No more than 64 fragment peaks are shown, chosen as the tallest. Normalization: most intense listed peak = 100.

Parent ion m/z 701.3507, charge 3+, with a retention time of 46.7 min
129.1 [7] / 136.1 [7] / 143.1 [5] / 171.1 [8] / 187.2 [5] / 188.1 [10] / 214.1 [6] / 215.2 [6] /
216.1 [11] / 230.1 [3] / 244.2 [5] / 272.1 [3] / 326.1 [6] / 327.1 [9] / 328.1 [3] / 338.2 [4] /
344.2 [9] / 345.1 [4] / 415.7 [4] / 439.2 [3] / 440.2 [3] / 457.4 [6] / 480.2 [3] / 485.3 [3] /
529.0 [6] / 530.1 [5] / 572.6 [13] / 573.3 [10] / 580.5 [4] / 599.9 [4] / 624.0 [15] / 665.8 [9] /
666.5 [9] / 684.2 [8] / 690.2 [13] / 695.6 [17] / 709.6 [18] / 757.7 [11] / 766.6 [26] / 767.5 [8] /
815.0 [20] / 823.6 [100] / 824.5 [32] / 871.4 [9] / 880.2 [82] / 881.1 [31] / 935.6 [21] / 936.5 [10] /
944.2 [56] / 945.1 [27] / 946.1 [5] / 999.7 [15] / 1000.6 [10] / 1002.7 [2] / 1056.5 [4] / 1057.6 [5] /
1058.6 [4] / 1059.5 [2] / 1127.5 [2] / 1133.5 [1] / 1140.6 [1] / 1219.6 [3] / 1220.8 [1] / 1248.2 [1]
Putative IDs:
- NTQINNSWGQEERSLLGR (99%)
Calculated mass: 2101.0301 Da | Error: +0.1 ppm | Share of listed intensity explained: 53% | Bond coverage: 7 of 17 | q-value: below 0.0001
Peak assignments: 188.1 is a2; 214.1 is y2-H2O; 216.1 is b2; 326.1 is b3-H2O; 327.1 is b3-NH3 or y3-H2O; 344.2 is b3; 439.2 is b4-H2O; 457.4 is b4; 573.3 is y10²⁺; 624.0 is y16-H2O³⁺ or y16-NH3³⁺; 665.8 is y11²⁺; 695.6 is precursor-H2O³⁺; 709.6 is y12²⁺; 757.7 is y13-H2O²⁺; 766.6 is y13²⁺; 823.6 is y14²⁺; 880.2 is y15²⁺; 944.2 is y16²⁺

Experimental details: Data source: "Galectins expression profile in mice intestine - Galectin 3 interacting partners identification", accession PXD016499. This one is from Mus musculus. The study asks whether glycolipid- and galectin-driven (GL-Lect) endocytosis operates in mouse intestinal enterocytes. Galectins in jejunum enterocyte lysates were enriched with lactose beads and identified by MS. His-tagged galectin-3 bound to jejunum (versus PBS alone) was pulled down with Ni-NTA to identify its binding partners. The sample: strain: C57BL/6; material: jejunum enterocytes. Peptides were produced with trypsin as the protease. Fragmentation was done with HCD. Fragment masses are of low resolution, good to about 0.5 m/z.